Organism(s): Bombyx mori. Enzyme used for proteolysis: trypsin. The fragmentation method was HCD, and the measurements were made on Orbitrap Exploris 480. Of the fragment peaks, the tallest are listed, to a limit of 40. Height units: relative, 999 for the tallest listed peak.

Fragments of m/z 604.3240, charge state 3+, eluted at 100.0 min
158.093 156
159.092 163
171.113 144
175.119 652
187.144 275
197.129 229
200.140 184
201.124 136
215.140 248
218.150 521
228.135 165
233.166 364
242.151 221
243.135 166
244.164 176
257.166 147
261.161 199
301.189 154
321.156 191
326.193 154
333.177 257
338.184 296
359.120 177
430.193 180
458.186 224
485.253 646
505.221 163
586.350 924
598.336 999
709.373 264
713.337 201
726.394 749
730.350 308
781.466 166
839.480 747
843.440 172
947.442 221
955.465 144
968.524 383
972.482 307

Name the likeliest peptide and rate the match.
MKLDQNLELQLFYR
P(correct): 0.99

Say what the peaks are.
y4 598.34 | y5 726.39 | y6 839.48 | y1 175.12 | y3 485.25 | y7 968.52 | int(LF-CO) 233.17 | b6 730.35 | b8 972.48 | y2 338.18 | y5-NH3 709.37 | int(LE-CO) 215.14 | int(LQ) 242.15 | b6-NH3 713.34 | int(LF) 261.16 | y2-NH3 321.16 | int(NL-CO) 200.14 | b7 843.44 | int(LE) 243.14 | int(NL) 228.14 | y1-NH3 158.09 | b8-NH3 955.47

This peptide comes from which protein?
Spectrin alpha chain (A0A8R2C711), residues 1402 to 1415 (other genes whose proteins hold it: 4).

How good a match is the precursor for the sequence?
Compared with the calculated m/z (604.3222), the error amounts to +3.0 ppm.

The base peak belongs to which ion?
That's y4 at m/z 598.336, in other words the last 4 residues (LFYR), charge 1+.